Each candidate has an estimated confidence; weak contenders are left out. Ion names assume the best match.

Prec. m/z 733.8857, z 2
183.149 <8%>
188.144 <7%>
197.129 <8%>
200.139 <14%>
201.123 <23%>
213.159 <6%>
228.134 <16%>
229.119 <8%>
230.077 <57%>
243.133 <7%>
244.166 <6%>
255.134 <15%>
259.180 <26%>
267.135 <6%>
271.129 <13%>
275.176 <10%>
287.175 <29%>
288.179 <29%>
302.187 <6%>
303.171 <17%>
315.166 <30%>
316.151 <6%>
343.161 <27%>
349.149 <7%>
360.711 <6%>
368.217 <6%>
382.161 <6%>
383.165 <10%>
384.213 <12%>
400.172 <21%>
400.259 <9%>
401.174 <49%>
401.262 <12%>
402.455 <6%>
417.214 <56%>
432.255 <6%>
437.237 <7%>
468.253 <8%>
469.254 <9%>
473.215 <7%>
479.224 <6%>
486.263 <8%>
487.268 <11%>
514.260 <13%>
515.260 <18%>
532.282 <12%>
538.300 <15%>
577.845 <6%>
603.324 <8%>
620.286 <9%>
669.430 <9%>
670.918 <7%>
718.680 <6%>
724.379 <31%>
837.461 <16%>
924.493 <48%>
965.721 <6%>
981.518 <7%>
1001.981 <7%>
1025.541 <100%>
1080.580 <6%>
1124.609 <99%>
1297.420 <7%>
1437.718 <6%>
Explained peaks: y4 (538.30), y5 (724.38), y6 (837.46), y7 (924.49), y8 (1025.54), y9 (1124.61), b3 (230.08), b4 (343.16), a4 (315.17), internal GGI (228.13)
Ranked matches:
  DGGIVTSLWSLYR	0.99
Modifications: none; Monoisotopic mass: 1465.7565 Da; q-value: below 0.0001; Organism: Chlorobaculum tepidum; Stretches of unproven order: D1-G3, S10-R13

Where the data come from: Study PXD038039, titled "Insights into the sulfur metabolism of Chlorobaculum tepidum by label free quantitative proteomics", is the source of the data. The sample material stems from Chlorobaculum tepidum TLS. Experimental condition: material: whole cell lysate; time: 40 hours post incubation. Proteolysis: trypsin. Which fragmentation method? HCD.